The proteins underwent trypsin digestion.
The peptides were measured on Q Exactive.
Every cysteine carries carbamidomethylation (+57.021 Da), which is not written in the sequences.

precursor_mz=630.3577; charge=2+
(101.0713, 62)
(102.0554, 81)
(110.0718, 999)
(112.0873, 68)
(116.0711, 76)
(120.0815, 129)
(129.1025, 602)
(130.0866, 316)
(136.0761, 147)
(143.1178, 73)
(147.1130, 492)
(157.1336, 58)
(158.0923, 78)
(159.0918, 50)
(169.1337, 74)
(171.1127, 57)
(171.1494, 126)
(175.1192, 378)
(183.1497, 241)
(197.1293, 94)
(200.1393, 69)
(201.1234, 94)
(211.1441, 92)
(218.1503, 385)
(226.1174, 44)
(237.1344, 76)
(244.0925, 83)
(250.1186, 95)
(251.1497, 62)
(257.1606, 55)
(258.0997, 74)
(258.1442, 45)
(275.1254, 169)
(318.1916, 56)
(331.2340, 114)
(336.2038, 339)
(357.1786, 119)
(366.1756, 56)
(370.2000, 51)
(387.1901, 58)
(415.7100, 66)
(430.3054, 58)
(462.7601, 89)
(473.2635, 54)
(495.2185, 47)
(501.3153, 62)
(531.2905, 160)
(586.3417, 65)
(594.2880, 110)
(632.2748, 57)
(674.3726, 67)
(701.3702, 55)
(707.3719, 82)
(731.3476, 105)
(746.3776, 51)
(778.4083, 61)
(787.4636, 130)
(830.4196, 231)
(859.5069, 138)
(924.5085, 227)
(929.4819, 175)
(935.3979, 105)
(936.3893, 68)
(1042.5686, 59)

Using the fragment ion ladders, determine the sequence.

The neutral mass is 1258.701 Da for the 2+ precursor at m/z 630.3577.

y ladder as read from the C-terminus, with water plus a proton (19.018) as the base:
y1 147.1130: +128.0952 = K
y2 218.1503: +71.0373 = A
y3 331.2340: +113.0837 = L/I
y4 430.3054: +99.0714 = V
y6 674.3726: +244.0672 = perhaps D + E (order unknown)
y7 787.4636: +113.0910 = L/I
y8 924.5085: +137.0449 = H
Interval from the last y ion to the full peptide (MH+): 335.20 = a stretch of undetermined residues

b series read N-terminus first; origin at a proton (1.007):
b? 336.2038: +335.1965 = a stretch of undetermined residues
b? 473.2635: +137.0597 = H
b? 586.3417: +113.0782 = L/I
b? 701.3702: +115.0285 = D
b? 830.4196: +129.0494 = E
b? 929.4819: +99.0623 = V
b? 1042.5686: +113.0867 = L/I
(MH+ - H2O) less the final b ion: 199.13 = perhaps A + K (order unknown)

So far the sequence reads (335.1965 Da)HLDEVLAK, with masses in place of the unread parts. Each L may be isoleucine.

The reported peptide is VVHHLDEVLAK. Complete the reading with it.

335.1965: VVH, 335.196 by calculation
Whole peptide: calculated 1258.703 Da, measured 1258.701.

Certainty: 99%
Ions assigned: 102.0554 E immonium, 110.0718 H immonium, 129.1025 y1-H2O+, 130.0866 y1-NH3+, 147.1130 y1+, 171.1494 a2+, 200.1393 y2-H2O+, 201.1234 y2-NH3+, 218.1503 y2+, 237.1344 int VH, 251.1497 int HL, 275.1254 int HH, 318.1916 b3-H2O+, 331.2340 y3+, 336.2038 b3+, 366.1756 int HLD, 415.7100 b7++, 430.3054 y4+, 462.7601 y8++, 473.2635 b4+, 495.2185 int HLDE, 531.2905 y9++, 586.3417 b5+, 674.3726 y6+, 701.3702 b6+, 787.4636 y7+, 830.4196 b7+, 924.5085 y8+, 929.4819 b8+, 1042.5686 b9+